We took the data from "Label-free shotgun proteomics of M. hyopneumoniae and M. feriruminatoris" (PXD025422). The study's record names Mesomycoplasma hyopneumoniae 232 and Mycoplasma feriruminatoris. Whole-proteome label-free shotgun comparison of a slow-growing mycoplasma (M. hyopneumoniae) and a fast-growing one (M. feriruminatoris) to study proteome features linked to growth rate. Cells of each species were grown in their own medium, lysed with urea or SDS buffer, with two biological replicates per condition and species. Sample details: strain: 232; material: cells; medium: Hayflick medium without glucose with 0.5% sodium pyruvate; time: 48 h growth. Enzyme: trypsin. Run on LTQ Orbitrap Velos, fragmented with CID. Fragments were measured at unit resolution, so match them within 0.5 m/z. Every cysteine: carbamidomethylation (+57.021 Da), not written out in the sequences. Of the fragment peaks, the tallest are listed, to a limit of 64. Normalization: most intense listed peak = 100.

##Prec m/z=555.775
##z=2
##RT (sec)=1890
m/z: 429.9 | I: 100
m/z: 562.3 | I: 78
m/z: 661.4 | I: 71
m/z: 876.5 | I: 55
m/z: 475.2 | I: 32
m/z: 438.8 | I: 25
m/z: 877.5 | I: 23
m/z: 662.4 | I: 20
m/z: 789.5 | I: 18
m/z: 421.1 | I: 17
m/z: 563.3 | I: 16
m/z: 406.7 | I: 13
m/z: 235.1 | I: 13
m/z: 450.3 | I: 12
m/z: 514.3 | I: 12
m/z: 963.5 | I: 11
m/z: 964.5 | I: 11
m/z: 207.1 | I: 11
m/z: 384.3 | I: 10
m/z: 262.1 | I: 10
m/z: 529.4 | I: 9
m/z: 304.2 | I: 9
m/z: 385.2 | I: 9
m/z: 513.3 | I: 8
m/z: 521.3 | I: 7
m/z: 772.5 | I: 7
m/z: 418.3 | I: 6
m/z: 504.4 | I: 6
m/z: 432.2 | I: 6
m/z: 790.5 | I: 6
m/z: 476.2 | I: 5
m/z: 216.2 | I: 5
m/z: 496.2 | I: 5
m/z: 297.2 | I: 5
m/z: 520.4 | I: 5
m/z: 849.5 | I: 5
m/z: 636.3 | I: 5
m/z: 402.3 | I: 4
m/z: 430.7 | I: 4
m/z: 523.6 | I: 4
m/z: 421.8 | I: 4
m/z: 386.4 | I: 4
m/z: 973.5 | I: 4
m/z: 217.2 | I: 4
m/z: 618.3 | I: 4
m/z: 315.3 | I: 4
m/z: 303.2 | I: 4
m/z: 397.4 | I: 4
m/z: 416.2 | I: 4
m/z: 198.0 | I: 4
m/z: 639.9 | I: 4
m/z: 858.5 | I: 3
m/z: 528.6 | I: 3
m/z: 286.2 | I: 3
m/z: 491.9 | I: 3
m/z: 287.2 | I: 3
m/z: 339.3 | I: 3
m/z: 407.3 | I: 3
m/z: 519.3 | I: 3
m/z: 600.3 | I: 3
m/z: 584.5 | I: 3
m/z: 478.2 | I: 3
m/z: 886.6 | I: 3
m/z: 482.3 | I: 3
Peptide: FSSQVSGGVDK (99%)
Formula: C47H75N13O18
Share of listed intensity explained: 74%
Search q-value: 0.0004
Measured neutral mass: 1109.535 Da
Cleavage: one end was not made by the enzyme
Marked peaks:
- a2, 207.1
- b2, 235.1
- y2, 262.1
- b3-H2O, 304.2
- y4, 418.3
- y9-H2O²⁺, 429.9
- b4-H2O, 432.2
- y9²⁺, 438.8
- b4, 450.3
- y5, 475.2
- y5 isotope, 476.2
- y10²⁺, 482.3
- a5, 521.3
- y6, 562.3
- y6 isotope, 563.3
- b6-H2O, 618.3
- b6, 636.3
- y7, 661.4
- y7 isotope, 662.4
- y8, 789.5
- y8 isotope, 790.5
- b9, 849.5
- y9-H2O, 858.5
- y9, 876.5
- y9 isotope, 877.5
- y10, 963.5
- b10, 964.5